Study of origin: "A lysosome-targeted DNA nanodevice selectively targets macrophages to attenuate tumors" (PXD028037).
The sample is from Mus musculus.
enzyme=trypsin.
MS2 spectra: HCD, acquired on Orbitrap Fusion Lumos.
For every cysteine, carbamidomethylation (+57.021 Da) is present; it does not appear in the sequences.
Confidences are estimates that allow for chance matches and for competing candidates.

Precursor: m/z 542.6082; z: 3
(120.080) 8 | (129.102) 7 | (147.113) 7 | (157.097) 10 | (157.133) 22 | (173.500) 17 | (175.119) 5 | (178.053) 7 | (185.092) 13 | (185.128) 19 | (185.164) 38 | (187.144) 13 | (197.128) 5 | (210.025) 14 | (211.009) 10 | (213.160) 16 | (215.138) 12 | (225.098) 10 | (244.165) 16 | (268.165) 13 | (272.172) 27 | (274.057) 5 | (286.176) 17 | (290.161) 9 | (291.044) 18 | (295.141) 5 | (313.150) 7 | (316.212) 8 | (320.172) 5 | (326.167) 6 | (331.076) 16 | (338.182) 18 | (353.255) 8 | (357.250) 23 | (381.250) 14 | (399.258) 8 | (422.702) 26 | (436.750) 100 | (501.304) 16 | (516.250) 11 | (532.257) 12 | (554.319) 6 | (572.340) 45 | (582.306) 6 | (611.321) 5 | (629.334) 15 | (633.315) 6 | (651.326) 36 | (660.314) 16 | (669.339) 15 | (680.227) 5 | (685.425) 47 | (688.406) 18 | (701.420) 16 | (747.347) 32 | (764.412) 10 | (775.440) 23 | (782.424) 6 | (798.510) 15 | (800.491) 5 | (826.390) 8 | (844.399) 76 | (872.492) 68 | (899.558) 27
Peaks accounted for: 175.119 y(1)+, 272.172 y(2)+, 532.257 y(4)+, 660.314 y(5)+, 747.347 y(6)+, 844.399 y(7)+, 422.702 y(7)++, 225.098 b(2)+, 338.182 b(3)+, 582.306 b(5)+, 669.339 b(6)+, 782.424 b(7)+, 826.390 y(7)-H2O+, 320.172 b(3)-H2O+, 651.326 b(6)-H2O+, 326.167 b(6)-H2O++, 764.412 b(7)-H2O+, 295.141 internal-PSQ-H2O, 313.150 internal-PSQ, 629.334 internal-PFSLPS, 120.080 imm F
Likeliest peptide: HSLPFSLPSQMEPR (prob. 0.99)
Mods: none
Elemental formula: C72H112N20O21S
Monoisotopic mass: 1624.8032 Da
Explained intensity: 31%
Bonds covered: 10 of 13
Neutral mass: 1624.803 Da
Another precursor seems to contribute: ALTLIAGSPLK (2+, m/z 542.34): 147.113 y(1)+, 185.128 b(2)+, 286.176 b(3)+, 357.250 y(3)+, 399.258 b(4)+, 501.304 y(5)+, 572.340 y(6)+, 685.425 y(7)+, 798.510 y(8)+, 899.558 y(9)+